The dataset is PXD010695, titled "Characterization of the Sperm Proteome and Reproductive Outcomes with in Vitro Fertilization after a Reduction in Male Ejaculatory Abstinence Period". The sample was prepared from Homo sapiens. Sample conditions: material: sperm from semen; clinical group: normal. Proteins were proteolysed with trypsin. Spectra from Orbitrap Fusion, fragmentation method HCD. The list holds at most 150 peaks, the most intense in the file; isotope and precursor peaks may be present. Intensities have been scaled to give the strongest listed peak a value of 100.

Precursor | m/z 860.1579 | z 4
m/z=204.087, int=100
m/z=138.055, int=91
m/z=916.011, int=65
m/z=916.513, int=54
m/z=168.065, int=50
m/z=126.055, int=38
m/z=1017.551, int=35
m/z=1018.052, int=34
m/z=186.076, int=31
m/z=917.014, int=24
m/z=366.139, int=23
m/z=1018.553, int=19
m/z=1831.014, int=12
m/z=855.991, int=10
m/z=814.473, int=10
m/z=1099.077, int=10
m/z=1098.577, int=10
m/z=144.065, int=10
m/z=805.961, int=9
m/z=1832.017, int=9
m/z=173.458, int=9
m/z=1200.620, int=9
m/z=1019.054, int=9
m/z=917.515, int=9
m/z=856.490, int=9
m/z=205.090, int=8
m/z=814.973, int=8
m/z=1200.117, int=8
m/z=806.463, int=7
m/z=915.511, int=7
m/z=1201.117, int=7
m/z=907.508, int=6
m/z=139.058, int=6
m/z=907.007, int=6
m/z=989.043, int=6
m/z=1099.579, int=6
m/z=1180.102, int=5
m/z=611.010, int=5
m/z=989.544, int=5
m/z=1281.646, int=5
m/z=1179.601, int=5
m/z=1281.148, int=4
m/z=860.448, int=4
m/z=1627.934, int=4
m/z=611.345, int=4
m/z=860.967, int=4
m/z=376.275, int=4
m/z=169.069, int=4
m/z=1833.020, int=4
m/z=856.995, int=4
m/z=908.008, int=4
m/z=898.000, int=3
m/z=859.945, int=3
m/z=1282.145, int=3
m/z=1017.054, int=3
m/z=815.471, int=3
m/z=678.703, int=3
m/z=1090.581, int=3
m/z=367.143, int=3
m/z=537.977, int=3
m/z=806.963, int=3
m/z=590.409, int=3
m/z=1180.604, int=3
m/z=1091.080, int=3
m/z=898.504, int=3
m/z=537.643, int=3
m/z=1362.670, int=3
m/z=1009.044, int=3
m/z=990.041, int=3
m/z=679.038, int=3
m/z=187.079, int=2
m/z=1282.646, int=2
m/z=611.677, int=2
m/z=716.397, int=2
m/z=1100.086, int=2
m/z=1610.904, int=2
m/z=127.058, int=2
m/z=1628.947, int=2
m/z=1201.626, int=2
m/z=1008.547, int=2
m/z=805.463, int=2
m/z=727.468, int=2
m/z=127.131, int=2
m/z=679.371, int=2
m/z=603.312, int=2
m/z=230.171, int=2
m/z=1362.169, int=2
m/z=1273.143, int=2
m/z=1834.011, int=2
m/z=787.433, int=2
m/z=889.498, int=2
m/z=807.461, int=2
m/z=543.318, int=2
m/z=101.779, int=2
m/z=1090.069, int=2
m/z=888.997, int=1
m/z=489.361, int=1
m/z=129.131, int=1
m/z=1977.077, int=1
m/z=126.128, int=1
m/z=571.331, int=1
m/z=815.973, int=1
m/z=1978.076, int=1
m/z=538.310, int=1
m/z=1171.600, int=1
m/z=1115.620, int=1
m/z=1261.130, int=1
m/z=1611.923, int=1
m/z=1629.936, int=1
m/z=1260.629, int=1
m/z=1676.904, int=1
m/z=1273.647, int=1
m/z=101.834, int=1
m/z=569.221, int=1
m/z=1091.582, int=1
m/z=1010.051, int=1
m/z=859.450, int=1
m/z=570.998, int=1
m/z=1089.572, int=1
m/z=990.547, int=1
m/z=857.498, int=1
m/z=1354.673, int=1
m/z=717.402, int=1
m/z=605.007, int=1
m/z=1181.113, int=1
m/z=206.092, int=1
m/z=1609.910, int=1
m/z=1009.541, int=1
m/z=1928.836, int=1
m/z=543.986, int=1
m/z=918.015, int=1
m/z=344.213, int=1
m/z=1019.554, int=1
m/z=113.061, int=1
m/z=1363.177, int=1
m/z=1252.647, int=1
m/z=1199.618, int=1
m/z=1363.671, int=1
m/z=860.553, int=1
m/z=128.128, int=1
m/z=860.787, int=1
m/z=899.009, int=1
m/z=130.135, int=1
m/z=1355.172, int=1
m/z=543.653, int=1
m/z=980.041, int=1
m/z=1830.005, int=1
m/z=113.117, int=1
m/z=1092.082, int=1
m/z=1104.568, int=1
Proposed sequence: [TMT6plex]-NMQIAN[Glycan:HexNAc5Hex4Fuc1]HTLK[TMT6plex]
Reliability: probable, 90%
Elemental formula: C135[13C]8H239N23[15N]2O68S
Precursor error: +2.4 ppm
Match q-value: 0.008
Observed mass: 3436.602 Da
Peak identities: 126.128 (reporter ion); 127.131 (reporter ion); 128.128 (reporter ion); 129.131 (reporter ion); 130.135 (reporter ion); 138.055 (HexNAc fragment); 139.058 (HexNAc fragment M+1); 144.065 (HexNAc fragment); 168.065 (HexNAc-2H2O); 169.069 (HexNAc-2H2O M+1); 186.076 (HexNAc-H2O); 187.079 (HexNAc-H2O M+1); 204.087 (HexNAc); 205.090 (HexNAc M+1); 206.092 (HexNAc M+2); 230.171 (tag ion); 366.139 (HexHexNAc); 367.143 (HexHexNAc M+1); 376.275 (y1); 489.361 (y2); 543.318 (Y0+++); 543.653 (Y0+++ M+1); 543.986 (Y0+++ M+2); 590.409 (y3); 603.312 (b3); 611.010 (Y1+++); 611.345 (Y1+++ M+1); 611.677 (Y1+++ M+2); 678.703 (Y2+++); 679.038 (Y2+++ M+1); 679.371 (Y2+++ M+2); 716.397 (b4); 717.402 (b4 M+1); 727.468 (y4); 787.433 (b5); 814.473 (Y0++); 814.973 (Y0++ M+1); 815.471 (Y0++ M+2); 815.973 (Y0++ M+3); 916.011 (Y1++); 916.513 (Y1++ M+1); 917.014 (Y1++ M+2); 917.515 (Y1++ M+3); 989.043 (Y1+Fuc++); 989.544 (Y1+Fuc++ M+1); 990.041 (Y1+Fuc++ M+2); 990.547 (Y1+Fuc++ M+3); 1017.551 (Y2++); 1018.052 (Y2++ M+1); 1018.553 (Y2++ M+2); 1019.054 (Y2++ M+3); 1090.581 (Y2+Fuc++); 1091.080 (Y2+Fuc++ M+1); 1091.582 (Y2+Fuc++ M+2); 1092.082 (Y2+Fuc++ M+3); 1098.577 (Y3++); 1099.077 (Y3++ M+1); 1099.579 (Y3++ M+2); 1100.086 (Y3++ M+3); 1179.601 (Y4++); 1180.102 (Y4++ M+1); 1180.604 (Y4++ M+2); 1181.113 (Y4++ M+3); 1260.629 (Y5++); 1261.130 (Y5++ M+1); 1627.934 (Y0); 1628.947 (Y0 M+1); 1629.936 (Y0 M+2); 1831.014 (Y1); 1832.017 (Y1 M+1); 1833.020 (Y1 M+2); 1834.011 (Y1 M+3); 1977.077 (Y1+Fuc); 1978.076 (Y1+Fuc M+1)